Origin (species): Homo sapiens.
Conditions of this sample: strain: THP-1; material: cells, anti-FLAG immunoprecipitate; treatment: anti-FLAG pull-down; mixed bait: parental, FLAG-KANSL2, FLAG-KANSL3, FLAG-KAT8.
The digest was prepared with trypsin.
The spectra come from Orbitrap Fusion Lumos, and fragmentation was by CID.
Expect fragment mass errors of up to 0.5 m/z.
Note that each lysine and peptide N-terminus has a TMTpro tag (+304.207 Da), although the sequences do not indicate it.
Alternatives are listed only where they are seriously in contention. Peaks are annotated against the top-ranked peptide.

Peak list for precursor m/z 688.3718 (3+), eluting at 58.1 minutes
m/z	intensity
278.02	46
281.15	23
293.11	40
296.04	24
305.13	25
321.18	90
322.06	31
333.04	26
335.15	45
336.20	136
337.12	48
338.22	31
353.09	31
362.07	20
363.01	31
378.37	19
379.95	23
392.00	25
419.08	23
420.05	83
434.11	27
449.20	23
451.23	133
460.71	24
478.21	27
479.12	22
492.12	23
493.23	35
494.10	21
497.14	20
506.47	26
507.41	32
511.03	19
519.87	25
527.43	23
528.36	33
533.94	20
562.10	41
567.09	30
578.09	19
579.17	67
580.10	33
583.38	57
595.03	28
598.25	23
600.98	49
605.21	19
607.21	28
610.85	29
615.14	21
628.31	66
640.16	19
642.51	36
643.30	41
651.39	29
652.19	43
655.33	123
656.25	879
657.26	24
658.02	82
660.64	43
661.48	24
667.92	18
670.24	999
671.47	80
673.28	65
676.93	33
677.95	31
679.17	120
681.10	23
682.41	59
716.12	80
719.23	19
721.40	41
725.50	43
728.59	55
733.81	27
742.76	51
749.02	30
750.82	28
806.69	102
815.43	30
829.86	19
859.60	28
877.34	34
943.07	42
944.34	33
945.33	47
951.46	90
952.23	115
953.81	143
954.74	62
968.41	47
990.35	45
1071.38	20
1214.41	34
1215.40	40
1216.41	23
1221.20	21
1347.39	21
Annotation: 451.23 y1, 579.17 y2, 580.10 y2 isotope, 658.02 y8++, 815.43 y11++, 877.34 b5, 945.33 y5, 990.35 b6, 1347.39 b9
Possible sequences:
  EGEEQLQTQHQK [likely]
Observed mass: 2062.094 Da